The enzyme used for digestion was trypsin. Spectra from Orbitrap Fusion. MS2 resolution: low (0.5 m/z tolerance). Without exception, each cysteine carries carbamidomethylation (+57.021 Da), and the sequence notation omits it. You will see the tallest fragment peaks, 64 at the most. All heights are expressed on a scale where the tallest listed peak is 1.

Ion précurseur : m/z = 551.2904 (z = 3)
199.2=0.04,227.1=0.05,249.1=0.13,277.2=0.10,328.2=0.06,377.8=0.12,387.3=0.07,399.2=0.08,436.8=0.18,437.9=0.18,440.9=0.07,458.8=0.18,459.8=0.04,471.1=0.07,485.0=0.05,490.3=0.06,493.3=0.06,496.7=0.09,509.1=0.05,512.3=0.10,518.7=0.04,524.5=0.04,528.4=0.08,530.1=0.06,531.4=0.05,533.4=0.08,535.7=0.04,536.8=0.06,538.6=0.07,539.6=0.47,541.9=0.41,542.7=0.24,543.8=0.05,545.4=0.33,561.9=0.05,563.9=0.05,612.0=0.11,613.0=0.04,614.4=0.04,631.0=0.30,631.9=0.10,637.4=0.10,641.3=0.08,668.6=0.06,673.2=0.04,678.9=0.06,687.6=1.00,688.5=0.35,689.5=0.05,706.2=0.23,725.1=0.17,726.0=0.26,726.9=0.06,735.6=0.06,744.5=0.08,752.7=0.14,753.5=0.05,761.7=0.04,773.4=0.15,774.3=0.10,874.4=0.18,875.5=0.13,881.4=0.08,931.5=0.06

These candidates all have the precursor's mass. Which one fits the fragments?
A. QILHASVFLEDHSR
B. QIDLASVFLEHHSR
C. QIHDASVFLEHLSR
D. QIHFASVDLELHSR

Candidate D.

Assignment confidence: confident, 99%
Matched peaks: 545.4 precursor-H2O+++ | 706.2 y12++ | 377.8 y6++ | 512.3 y4 | 637.4 y11++ | 641.3 y5 | 399.2 y3 | 528.4 y9++ | 563.9 y10++ | 485.0 y8++